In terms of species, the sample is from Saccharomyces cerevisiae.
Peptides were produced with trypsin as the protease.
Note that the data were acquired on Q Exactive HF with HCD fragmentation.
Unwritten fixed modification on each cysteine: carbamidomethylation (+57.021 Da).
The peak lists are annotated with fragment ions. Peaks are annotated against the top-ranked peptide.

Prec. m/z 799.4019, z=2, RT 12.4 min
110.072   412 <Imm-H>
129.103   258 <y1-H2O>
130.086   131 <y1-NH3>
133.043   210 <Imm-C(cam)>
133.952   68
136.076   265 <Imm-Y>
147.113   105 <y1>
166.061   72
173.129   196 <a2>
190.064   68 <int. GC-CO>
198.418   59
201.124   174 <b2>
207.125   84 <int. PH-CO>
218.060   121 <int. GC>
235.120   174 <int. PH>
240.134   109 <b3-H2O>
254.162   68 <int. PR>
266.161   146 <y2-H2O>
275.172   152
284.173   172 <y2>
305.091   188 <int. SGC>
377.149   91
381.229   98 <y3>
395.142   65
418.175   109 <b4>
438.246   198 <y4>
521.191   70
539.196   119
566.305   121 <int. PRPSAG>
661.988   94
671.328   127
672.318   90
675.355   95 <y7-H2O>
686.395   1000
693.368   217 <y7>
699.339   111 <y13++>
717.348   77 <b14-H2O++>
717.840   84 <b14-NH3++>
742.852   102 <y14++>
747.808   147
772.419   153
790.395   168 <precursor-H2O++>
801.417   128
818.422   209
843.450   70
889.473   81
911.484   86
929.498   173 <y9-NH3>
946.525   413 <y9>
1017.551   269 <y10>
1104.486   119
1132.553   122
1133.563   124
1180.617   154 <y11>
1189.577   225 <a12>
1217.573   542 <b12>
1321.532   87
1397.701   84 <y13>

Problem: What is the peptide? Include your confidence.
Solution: LSGCYAPRPSAGPHK (0.99)

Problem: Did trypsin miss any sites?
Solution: None were missed.

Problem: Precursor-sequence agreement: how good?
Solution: Error in ppm: +3.8 (calculated m/z 799.3988).

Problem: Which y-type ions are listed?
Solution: y1, y2, y3, y4, y7, y9, y10, y11, y13 and y14.